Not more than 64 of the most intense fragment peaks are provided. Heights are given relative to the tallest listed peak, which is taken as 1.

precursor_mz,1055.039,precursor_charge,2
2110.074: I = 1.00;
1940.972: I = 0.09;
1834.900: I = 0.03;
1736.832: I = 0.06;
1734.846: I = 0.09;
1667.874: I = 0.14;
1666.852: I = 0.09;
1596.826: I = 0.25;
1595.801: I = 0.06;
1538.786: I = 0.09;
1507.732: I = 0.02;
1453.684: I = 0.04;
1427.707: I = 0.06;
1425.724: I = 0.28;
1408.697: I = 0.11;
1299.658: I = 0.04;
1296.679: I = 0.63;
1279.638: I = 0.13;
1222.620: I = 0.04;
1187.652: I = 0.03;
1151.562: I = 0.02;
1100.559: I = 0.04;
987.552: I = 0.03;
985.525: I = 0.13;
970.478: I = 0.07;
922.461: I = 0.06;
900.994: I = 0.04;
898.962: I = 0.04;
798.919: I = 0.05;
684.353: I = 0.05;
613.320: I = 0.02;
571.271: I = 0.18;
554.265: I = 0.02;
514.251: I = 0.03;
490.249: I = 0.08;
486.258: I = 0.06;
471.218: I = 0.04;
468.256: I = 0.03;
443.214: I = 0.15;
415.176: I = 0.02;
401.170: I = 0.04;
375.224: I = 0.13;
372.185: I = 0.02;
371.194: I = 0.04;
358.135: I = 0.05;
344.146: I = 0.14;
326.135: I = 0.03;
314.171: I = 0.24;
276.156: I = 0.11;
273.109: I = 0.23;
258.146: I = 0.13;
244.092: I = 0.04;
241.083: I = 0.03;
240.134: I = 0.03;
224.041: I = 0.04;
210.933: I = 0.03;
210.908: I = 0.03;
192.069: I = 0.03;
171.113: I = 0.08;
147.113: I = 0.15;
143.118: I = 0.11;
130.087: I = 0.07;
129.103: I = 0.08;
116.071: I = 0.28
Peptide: AVE[+14.0157]EAGIEPVDRPEIDVEK
ID confidence: 90%
Close rivals: none close
Modified residues: methylation on E3; Matched intensity: 53%; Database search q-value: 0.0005; Protein's organism: Bacillus subtilis
Fragment matches: 147.113 y1; 276.156 y2; 375.224 y3; 490.249 y4; 985.525 y8; 1100.559 y9; 1296.679 y11; 1425.724 y12; 1666.852 y15; 171.113 b2; 314.171 b3; 443.214 b4; 514.251 b5; 571.271 b6; 684.353 b7; 1734.846 b16; 129.103 y1-H2O; 130.087 y1-NH3; 258.146 y2-H2O; 1408.697 y12-NH3; 143.118 a2; 486.258 a5; 273.109 int. E[+14.0157]E; 326.135 int. E[+14.0157]EA-H2O; 344.146 int. E[+14.0157]EA; 371.194 int. EAGI; 468.256 int. PVDR

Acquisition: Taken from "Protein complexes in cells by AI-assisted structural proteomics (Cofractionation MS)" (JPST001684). Sample origin: Bacillus subtilis subsp. subtilis str. 168. Conditions of this sample: strain: 168. The protease used was trypsin. Which instrument? Q Exactive.